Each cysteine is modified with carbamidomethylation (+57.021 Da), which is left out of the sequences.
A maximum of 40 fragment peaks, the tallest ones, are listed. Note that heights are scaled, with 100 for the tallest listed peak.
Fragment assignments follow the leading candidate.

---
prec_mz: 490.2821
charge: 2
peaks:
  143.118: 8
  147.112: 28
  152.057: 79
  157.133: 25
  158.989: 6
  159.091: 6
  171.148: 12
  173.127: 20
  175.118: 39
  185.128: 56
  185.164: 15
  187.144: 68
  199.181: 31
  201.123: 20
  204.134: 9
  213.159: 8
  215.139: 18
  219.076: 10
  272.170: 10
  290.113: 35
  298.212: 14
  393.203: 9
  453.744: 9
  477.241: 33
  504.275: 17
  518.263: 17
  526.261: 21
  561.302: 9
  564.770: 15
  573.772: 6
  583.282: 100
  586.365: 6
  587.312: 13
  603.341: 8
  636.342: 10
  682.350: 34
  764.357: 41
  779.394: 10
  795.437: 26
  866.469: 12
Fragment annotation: 147.112 is y1 +K | 204.134 is y2 +G | 526.261 is y6 | 583.282 is y7 +G | 682.350 is y8 +V | 795.437 is y9 +L | 866.469 is y10 +A | 185.128 is b2 +IA | 298.212 is b3 +L | 157.133 is a2
Sequence: IALVGPN(-17.03)GAGK (more likely than not)
Neutral mass: 978.550 Da

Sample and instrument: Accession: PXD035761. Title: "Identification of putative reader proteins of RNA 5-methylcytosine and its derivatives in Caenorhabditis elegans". Species of origin: Caenorhabditis elegans. Conditions of this sample: material: whole worm lysate, RNA bait pulldown; time: gravid adult; medium: NGM plates with E. coli HB101. Proteolytic enzyme: trypsin. The instrument used was Q Exactive. Multiply charged fragments may be listed at their singly charged m/z, since the data were charge-deconvoluted.